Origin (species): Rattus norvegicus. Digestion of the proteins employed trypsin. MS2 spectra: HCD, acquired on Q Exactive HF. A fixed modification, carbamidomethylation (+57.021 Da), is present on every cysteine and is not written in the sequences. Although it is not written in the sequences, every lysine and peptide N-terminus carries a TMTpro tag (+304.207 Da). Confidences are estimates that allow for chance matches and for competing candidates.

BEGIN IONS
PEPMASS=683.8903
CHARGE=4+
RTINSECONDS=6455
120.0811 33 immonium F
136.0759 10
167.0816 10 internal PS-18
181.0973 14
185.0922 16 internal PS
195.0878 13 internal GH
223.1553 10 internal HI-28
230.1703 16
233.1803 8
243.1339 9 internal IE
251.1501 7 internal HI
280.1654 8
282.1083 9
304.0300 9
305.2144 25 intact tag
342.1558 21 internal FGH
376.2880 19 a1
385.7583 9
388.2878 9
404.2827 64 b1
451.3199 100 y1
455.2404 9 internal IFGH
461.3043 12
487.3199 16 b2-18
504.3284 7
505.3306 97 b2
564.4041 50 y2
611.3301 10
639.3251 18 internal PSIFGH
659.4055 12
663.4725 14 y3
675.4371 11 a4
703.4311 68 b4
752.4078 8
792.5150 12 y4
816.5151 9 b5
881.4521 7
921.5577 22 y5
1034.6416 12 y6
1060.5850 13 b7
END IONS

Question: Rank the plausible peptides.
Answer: VTPTIEDPSIFGHIEEVLK [very high]

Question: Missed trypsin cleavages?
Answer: No, none.